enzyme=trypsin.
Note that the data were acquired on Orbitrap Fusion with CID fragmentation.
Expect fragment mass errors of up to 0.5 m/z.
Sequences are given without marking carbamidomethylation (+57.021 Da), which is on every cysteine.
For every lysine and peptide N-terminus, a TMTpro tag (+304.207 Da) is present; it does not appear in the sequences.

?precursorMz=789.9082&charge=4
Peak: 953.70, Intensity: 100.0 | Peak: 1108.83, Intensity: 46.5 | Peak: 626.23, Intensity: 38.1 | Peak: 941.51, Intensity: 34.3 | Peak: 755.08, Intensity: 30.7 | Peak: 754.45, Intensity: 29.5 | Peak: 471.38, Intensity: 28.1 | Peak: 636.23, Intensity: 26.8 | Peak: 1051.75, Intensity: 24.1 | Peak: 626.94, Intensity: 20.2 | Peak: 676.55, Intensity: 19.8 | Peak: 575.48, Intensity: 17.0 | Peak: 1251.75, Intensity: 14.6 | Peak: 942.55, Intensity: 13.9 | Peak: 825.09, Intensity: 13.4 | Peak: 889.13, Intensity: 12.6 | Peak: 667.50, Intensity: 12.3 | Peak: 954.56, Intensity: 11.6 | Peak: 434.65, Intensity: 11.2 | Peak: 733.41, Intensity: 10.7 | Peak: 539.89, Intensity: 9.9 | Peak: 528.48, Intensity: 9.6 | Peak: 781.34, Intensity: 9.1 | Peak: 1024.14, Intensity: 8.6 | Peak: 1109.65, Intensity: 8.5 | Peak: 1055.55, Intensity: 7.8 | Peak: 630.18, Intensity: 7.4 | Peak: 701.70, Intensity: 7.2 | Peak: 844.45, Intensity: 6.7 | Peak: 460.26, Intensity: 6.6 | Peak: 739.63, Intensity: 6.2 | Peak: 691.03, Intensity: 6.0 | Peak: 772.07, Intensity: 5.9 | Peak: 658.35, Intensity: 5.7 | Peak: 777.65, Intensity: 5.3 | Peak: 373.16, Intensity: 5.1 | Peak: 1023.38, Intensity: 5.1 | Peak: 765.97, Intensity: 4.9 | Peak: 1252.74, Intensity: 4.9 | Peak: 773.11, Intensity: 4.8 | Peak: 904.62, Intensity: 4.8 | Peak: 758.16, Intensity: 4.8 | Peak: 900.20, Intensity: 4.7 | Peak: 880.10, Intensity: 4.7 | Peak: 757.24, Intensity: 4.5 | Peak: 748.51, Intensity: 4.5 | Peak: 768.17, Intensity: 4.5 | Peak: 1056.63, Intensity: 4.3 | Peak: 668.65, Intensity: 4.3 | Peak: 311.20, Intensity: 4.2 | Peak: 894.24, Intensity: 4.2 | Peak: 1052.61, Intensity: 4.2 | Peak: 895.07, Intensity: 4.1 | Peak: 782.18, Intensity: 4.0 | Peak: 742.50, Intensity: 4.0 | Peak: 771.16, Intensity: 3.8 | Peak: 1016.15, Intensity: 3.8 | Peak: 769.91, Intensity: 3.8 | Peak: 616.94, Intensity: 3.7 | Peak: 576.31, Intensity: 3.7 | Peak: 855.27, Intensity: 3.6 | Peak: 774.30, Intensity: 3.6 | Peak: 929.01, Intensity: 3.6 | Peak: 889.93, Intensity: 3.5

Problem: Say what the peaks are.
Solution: 373.16 -> y3, 460.26 -> y4, 844.45 -> y8, 941.51 -> y9, 1055.55 -> y10, 1251.75 -> y12, 691.03 -> y13(2+), 755.08 -> y14(2+), 434.65 -> b6(2+), 539.89 -> b8(2+), 575.48 -> b9(2+), 676.55 -> b11(2+), 781.34 -> b13(2+), 825.09 -> b14(2+), 889.13 -> b15(2+), 953.70 -> b16(2+), 1051.75 -> b18(2+), 1108.83 -> b19(2+), 471.38 -> a2 or y9(2+), 528.48 -> y10(2+) or a3, 626.23 -> b10(2+) or y12(2+), 942.55 -> y9+i, 1056.63 -> y10+i, 1252.74 -> y12+i

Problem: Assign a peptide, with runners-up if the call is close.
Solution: HGGSPQPLATTPLSQEPVNPPSEASPTR
Assignment confidence: high, 99%
Lower-ranked matches: -